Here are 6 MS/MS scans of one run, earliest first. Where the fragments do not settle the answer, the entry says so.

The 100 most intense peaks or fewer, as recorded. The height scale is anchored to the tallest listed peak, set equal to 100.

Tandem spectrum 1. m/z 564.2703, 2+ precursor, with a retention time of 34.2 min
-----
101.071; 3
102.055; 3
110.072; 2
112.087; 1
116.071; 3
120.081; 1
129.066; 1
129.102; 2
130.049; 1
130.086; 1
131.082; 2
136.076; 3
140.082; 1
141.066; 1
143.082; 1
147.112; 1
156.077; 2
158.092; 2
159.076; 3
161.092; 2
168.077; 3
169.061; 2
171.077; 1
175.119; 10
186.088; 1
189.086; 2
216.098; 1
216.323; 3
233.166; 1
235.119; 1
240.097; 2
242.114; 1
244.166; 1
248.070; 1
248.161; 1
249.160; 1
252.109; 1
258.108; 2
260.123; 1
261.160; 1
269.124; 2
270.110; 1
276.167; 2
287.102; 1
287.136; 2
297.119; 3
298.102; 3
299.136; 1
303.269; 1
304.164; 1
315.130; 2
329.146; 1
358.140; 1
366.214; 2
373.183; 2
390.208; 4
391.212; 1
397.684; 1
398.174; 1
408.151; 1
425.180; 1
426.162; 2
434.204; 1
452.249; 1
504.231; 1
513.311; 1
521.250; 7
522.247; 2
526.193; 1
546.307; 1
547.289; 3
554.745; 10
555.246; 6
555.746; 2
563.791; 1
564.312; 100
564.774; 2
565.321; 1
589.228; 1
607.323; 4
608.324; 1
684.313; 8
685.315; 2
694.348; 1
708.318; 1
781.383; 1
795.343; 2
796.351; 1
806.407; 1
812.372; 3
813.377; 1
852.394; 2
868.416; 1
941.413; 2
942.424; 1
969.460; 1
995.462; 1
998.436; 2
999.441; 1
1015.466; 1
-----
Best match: SATSSSPGSPLH (possible) or SATSSSPGSPIH (possible)
Fragment assignments (best match): 110.072 = immonium H | 131.082 = a2 | 141.066 = b2-H2O | 156.077 = y1 | 159.076 = b2 | 242.114 = b3-H2O | 260.123 = b3 | 304.164 = y6++ | 329.146 = b4-H2O | 366.214 = y3 | 607.323 = y6 | 608.324 = y6 isotope | 694.348 = y7 | 781.383 = y8 | 868.416 = y9 | 969.460 = y10

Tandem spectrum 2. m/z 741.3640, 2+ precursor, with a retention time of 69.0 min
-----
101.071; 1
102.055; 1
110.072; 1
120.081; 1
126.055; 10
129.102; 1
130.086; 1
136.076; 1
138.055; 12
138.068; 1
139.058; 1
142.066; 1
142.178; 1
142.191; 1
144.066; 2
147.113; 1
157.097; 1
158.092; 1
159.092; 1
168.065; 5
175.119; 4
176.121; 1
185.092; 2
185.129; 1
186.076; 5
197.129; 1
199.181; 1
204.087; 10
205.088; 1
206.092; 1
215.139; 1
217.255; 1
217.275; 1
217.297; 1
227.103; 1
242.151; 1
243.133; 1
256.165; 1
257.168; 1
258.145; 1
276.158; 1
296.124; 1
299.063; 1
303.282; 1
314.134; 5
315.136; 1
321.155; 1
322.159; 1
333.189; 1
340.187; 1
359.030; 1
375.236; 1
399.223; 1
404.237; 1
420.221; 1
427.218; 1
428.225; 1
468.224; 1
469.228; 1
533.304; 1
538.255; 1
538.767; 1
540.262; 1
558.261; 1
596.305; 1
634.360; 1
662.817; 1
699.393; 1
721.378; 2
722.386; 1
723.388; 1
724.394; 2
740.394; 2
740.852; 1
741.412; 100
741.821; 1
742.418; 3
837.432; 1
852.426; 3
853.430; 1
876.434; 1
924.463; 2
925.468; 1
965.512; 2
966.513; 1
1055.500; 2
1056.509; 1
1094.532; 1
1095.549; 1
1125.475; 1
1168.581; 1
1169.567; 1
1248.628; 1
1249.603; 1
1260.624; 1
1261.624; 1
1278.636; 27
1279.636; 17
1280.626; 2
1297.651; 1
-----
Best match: SPEIMST[+203.0794]ISGTR (probable) or SPEIMS[+203.0794]TISGTR (unlikely)
Fragment assignments (best match): 102.055 = immonium E | 157.097 = a2 | 158.092 = y1-NH3 | 175.119 = y1 | 176.121 = y1 isotope | 185.092 = b2 | 296.124 = b3-H2O | 314.134 = b3 | 315.136 = b3 isotope | 333.189 = y3 | 399.223 = a4 | 420.221 = y4 | 427.218 = b4 | 428.225 = b4 isotope | 533.304 = y5 | 558.261 = b5 | 837.432 = y6 | 924.463 = y7 | 925.468 = y7 isotope | 1055.500 = y8 | 1056.509 = y8 isotope | 1168.581 = y9

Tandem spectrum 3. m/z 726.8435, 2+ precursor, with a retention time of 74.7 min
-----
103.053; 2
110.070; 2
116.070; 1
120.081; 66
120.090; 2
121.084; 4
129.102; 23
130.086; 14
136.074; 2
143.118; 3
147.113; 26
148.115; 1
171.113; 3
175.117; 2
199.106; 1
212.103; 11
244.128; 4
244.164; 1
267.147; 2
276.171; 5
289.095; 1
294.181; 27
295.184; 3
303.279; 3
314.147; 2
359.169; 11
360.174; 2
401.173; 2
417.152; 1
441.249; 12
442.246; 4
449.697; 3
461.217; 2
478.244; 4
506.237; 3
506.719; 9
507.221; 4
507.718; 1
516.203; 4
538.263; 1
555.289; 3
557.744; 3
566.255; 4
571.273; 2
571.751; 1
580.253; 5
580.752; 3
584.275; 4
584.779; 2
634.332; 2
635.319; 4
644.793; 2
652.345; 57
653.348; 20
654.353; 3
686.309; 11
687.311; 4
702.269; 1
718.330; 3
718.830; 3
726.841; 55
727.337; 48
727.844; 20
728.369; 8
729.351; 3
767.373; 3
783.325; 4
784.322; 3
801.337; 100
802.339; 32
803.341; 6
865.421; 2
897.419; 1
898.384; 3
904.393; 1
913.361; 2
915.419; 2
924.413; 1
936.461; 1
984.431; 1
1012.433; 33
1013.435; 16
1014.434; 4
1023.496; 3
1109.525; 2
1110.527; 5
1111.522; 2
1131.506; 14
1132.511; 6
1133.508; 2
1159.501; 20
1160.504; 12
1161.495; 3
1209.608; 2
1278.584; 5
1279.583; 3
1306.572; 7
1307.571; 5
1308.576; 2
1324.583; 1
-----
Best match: VADREDDPNFFK (confident)
Fragment assignments: 120.081 = immonium F | 121.084 = immonium F isotope | 129.102 = y1-H2O | 130.086 = y1-NH3 | 143.118 = a2 | 147.113 = y1 | 148.115 = y1 isotope | 171.113 = b2 | 212.103 = int PN | 276.171 = y2-H2O | 294.181 = y2 | 295.184 = y2 isotope | 359.169 = int PNF | 360.174 = int PNF isotope | 401.173 = b7++ | 441.249 = y3 | 442.246 = b4 | 449.697 = b8++ | 506.237 = int PNFF | 506.719 = b9++ | 507.221 = b9++ isotope | 507.718 = b9++ 2nd isotope | 516.203 = int DRED | 538.263 = y4-NH3 | 555.289 = y4 | 580.253 = b10++ | 580.752 = b10++ isotope | 584.275 = y9++ | 584.779 = y9++ isotope | 635.319 = y5-NH3 | 652.345 = y5 | 653.348 = y5 isotope | 654.353 = y5 2nd isotope | 686.309 = b6 | 687.311 = b6 isotope | 718.330 = parent-NH3++ | 718.830 = parent-NH3++ isotope | 726.841 = parent++ | 727.337 = parent++ isotope | 727.844 = parent++ 2nd isotope | 767.373 = y6 | 783.325 = b7-H2O | 784.322 = b7-H2O isotope | 801.337 = b7 | 802.339 = b7 isotope | 803.341 = b7 2nd isotope | 898.384 = b8 | 984.431 = a9 | 1012.433 = b9 | 1013.435 = b9 isotope | 1014.434 = b9 2nd isotope | 1131.506 = a10 | 1132.511 = a10 isotope | 1133.508 = a10 2nd isotope | 1159.501 = b10 | 1160.504 = b10 isotope | 1306.572 = b11 | 1307.571 = b11 isotope | 1308.576 = b11 2nd isotope

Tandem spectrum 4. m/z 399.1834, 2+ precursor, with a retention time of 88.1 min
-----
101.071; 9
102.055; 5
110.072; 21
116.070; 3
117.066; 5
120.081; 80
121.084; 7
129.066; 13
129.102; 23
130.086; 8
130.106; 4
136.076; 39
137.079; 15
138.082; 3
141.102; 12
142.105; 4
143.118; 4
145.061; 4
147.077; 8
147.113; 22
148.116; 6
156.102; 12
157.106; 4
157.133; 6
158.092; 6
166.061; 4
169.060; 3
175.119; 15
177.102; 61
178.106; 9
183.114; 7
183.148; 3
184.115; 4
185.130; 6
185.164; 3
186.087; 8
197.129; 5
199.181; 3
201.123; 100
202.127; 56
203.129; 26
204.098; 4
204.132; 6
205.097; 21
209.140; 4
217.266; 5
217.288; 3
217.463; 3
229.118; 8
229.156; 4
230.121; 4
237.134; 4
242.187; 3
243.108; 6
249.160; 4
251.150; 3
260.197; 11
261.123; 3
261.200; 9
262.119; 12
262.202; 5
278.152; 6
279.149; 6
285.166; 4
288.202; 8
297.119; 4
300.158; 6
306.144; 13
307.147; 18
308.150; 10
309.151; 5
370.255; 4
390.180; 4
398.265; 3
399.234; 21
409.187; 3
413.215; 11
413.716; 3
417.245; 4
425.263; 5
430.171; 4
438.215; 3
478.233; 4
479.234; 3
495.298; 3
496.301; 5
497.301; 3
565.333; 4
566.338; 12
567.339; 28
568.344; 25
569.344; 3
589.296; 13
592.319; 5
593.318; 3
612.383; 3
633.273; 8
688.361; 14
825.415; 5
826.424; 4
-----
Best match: GFGFGQGAG (likely)
Fragment assignments: 101.071 = immonium Q | 120.081 = immonium F | 121.084 = immonium F isotope | 129.066 = y2-H2O | 147.077 = y2 | 177.102 = a2 | 178.106 = a2 isotope | 186.087 = y3-H2O | 204.098 = y3 | 205.097 = b2 | 243.108 = int GQG | 262.119 = b3 | 390.180 = parent-H2O++ | 409.187 = b4 | 633.273 = b7-H2O

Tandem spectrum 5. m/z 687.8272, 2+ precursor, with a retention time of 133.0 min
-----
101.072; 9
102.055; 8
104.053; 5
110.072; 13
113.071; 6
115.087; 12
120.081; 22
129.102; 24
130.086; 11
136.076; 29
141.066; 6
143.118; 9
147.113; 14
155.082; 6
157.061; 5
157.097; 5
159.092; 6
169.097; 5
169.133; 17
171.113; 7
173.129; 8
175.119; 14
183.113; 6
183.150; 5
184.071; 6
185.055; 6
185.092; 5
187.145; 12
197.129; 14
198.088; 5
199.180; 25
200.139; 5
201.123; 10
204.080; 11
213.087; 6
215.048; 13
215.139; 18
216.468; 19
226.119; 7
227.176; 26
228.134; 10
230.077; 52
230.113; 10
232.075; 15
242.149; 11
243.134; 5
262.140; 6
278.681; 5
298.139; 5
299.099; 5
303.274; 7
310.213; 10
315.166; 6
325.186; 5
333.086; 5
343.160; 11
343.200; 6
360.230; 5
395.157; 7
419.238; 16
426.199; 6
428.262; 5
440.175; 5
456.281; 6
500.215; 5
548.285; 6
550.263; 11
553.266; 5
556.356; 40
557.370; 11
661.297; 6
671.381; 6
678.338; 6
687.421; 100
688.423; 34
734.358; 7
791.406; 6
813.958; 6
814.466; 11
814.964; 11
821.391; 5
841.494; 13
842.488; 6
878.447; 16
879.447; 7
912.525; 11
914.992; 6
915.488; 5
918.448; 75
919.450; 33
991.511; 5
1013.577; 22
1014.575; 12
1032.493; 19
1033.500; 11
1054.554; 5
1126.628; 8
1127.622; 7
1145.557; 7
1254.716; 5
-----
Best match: NN[+0.9840]LNPSWEPFR (likely) or N[+0.9840]NLNPSWEPFR (unlikely)
Fragment assignments (best match): 102.055 = immonium E | 120.081 = immonium F | 159.092 = immonium W | 175.119 = y1 | 230.077 = b2 | 315.166 = a3 | 325.186 = int LNP | 343.160 = b3 | 419.238 = y3 | 440.175 = b4-NH3 | 500.215 = int PSWE | 548.285 = y4 | 734.358 = y5 | 821.391 = y6 | 918.448 = y7 | 919.450 = y7 isotope | 1032.493 = y8 | 1033.500 = y8 isotope | 1145.557 = y9

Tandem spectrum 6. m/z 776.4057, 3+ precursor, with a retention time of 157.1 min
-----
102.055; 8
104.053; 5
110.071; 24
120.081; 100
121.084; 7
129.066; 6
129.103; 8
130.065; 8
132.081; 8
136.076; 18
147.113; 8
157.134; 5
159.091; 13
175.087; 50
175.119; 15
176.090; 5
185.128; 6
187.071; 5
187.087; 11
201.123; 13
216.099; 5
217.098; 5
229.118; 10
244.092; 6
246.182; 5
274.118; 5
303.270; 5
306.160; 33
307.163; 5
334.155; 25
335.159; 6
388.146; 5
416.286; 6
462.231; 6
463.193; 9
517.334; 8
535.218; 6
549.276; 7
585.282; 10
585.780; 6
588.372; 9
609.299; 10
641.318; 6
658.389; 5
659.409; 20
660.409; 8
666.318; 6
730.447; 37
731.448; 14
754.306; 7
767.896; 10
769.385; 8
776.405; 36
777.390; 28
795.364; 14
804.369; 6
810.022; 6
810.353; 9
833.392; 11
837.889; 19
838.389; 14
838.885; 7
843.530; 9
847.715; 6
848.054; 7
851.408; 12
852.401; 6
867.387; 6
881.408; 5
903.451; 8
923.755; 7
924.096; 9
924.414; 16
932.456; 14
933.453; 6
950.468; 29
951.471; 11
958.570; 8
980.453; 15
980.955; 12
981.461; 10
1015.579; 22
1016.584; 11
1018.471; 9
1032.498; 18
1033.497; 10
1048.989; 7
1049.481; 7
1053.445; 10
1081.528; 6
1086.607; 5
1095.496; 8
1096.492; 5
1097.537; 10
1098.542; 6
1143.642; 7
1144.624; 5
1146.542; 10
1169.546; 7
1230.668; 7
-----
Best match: EQASHLGGAVFSGAGN[+0.9840]IAAATGLVK (confident)
Fragment assignments: 102.055 = a1 | 110.071 = immonium H | 120.081 = immonium F | 121.084 = immonium F isotope | 129.066 = int GA | 129.103 = y1-H2O | 147.113 = y1 | 157.134 = int IA-CO | 185.128 = int IA | 201.123 = int N[+0.9840]I-CO | 216.099 = int SGA | 229.118 = int N[+0.9840]I | 244.092 = int AGN[+0.9840] | 246.182 = y2 | 416.286 = y4 | 517.334 = y5 | 549.276 = b11++ | 588.372 = y6 | 659.409 = y7 | 660.409 = y7 isotope | 666.318 = b6 | 730.447 = y8 | 731.448 = y8 isotope | 776.405 = parent+++ | 833.392 = b9-H2O | 843.530 = y9 | 851.408 = b9 | 932.456 = b10-H2O | 933.453 = b10-H2O isotope | 950.468 = b10 | 951.471 = b10 isotope | 1015.579 = y11 | 1016.584 = y11 isotope | 1086.607 = y12 | 1097.537 = b11 | 1098.542 = b11 isotope | 1143.642 = y13 | 1230.668 = y14

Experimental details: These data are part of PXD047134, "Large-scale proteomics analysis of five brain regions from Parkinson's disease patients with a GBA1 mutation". This one is from Homo sapiens. Tissue lysed in 5% SDS, S-Trap digestion with trypsin, nanoUPLC C18 (T3 HSS) 150 min gradient, Q Exactive HFX, data-dependent acquisition Top20. Recorded for this sample: material: brain tissue; clinical group: idiopathic Parkinson's disease. Peptides were generated by digestion with trypsin. Acquired with HCD fragmentation.